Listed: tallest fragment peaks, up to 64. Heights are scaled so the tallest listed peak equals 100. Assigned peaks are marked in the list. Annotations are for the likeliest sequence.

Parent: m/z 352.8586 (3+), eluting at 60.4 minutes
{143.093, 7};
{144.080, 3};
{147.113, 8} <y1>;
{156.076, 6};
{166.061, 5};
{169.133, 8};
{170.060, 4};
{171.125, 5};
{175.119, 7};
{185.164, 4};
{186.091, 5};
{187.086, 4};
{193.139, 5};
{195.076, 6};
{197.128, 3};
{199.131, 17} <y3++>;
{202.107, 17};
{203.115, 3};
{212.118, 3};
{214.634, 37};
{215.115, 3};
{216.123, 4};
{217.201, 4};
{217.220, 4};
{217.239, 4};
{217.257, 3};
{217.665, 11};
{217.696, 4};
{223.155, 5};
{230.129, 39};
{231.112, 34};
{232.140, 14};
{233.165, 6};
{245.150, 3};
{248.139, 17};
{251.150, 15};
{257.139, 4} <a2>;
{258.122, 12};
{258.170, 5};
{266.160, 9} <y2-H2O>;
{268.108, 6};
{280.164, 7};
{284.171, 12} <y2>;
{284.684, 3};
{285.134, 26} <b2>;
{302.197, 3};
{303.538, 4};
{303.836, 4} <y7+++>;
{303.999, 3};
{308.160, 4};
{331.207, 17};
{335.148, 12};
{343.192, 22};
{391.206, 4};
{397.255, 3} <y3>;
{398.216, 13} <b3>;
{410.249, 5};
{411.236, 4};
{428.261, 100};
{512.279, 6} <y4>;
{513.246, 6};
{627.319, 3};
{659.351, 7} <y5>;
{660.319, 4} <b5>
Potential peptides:
- FHLFDIHK (prob. 0.99)
Formula: C52H73N13O11
Calculated mass: 1055.5553 Da
Cleavages seen: 7 of 7
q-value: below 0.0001
Precursor neutral mass: 1055.554 Da

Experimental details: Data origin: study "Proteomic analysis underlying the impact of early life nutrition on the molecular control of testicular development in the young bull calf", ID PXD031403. The biological source of the sample is Bos taurus. The sample: material: testes parenchyma. Cleavage enzyme: trypsin. The spectra come from Q Exactive, and fragmentation was by HCD.